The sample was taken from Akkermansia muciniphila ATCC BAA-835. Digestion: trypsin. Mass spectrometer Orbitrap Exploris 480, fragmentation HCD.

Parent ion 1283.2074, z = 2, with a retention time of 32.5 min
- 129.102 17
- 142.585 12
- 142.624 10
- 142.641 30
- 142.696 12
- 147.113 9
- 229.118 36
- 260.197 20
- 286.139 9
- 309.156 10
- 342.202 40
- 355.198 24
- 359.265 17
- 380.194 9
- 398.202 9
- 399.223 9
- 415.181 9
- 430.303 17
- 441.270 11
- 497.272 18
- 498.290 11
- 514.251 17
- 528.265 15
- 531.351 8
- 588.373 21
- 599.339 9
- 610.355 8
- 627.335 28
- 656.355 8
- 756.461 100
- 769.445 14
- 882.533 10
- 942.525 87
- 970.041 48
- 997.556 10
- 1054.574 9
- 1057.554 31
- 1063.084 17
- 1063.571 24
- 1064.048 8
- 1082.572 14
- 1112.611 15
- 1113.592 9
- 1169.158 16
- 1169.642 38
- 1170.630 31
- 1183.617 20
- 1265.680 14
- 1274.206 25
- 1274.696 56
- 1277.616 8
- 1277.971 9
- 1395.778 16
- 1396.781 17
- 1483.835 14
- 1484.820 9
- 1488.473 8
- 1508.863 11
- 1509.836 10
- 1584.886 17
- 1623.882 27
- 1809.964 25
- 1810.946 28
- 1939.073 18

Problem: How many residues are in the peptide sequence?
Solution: Its length is 25 residues.

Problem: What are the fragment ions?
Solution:
147.113: y1 +K
260.197: y2 +L
359.265: y3 +V
430.303: y4 +A
531.351: y5 +T
588.373: y6 +G
756.461: y8 +PA
942.525: y10 +GE
1057.554: y11 +D
1170.630: y12 +L
1483.835: y15 +SLL
1584.886: y16 +T
1939.073: y19 +PEK
970.041: y19(2+)
1063.084: y21(2+) +GE
1112.611: y22(2+) +V
1169.158: y23(2+) +I
229.118: b2 +VE
342.202: b3 +I
441.270: b4 +V
498.290: b5 +G
627.335: b6 +E
1082.572: b10
1395.778: b13 +SLL
1508.863: b14 +L
1623.882: b15 +D
1809.964: b17 +GE
129.102: y1-H2O
599.339: a6
1054.574: a10
1274.206: parent-H2O(2+)
1274.696: parent-NH3(2+)
286.139: int VGE
355.198: int PEK
398.202: int PAGTA
399.223: int EIVG
415.181: int LDGE
497.272: int PAGTAV
1396.781: b13+i

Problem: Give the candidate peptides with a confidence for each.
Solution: VEIVGEPEKTSLLLDGEPAGTAVLK
Confidence in the match: 0.99

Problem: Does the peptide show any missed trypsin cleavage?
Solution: The number of missed sites is 1: after K9.

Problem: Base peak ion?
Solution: m/z 756.461 is identified as y8, representing the last 8 residues (PAGTAVLK), charge 1+.

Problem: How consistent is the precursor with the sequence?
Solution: Calc. m/z 1283.2047, error +2.1 ppm.

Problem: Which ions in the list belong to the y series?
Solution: y1, y2, y3, y4, y5, y6, y8, y10, y11, y12, y15, y16, y19, y21, y22 and y23.